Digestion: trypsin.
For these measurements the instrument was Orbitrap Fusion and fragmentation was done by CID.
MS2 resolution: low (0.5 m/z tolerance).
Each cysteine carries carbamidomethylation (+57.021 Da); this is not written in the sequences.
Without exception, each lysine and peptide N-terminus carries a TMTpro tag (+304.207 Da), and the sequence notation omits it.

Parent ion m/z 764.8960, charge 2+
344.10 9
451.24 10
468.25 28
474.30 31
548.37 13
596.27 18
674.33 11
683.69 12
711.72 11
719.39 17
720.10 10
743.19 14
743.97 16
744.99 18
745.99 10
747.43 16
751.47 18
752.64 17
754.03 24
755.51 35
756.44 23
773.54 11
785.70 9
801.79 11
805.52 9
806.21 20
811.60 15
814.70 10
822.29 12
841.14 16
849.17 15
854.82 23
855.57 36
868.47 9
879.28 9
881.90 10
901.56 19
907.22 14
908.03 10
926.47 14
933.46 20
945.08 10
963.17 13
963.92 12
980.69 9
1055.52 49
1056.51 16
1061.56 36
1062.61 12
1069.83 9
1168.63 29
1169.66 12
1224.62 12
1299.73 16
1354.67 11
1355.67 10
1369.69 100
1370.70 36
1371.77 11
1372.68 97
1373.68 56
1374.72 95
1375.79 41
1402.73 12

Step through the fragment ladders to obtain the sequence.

Precursor: m/z 764.8960; charge: 2+; neutral mass: 1527.777 Da.

Series: y; read from: C-terminus; start: water plus a proton (19.018):
y? 474.30: +455.28 = a gap, not read here
y? 674.33: +200.03 = possibly A + E, or L/I + S, or T + V (order not shown)
y? 773.54: +99.21 = V
y? 933.46: +159.92 = C(+57.02)
y? 1061.56: +128.10 = Q
Difference between MH+ and the last y ion: 467.22 = Y with the terminal +304.21

b series read N-terminus first; origin at a proton (1.007):
b1 468.25: +467.24 = Y with the terminal +304.21
b2 596.27: +128.02 = Q
b4 855.57: +259.30 = possibly C(+57.02) + V, or M + Q (order not shown)
b5 926.47: +70.90 = A
b6 1055.52: +129.05 = E
b7 1168.63: +113.11 = L/I
b8 1354.67: +186.04 = W
From: last b ion; to: whole peptide (MH+ - H2O); difference: 156.10 = R

This spectrum was matched to YQCVAELWR, which has a computed mass of 1527.783 Da. Telling L from I takes more than these masses.

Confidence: very high, 99%
Explained peaks: 474.30 (y(3)+ +LWR), 674.33 (y(5)+ +AE), 773.54 (y(6)+ +V), 933.46 (y(7)+ +C), 1061.56 (y(8)+ +Q), 468.25 (b(1)+ +Y), 596.27 (b(2)+ +Q), 855.57 (b(4)+ +CV), 926.47 (b(5)+ +A), 1055.52 (b(6)+ +E), 1168.63 (b(7)+ +L), 1354.67 (b(8)+ +W), 1056.51 (b(6)+ M+1), 1062.61 (y(8)+ M+1), 1169.66 (b(7)+ M+1), 1355.67 (b(8)+ M+1)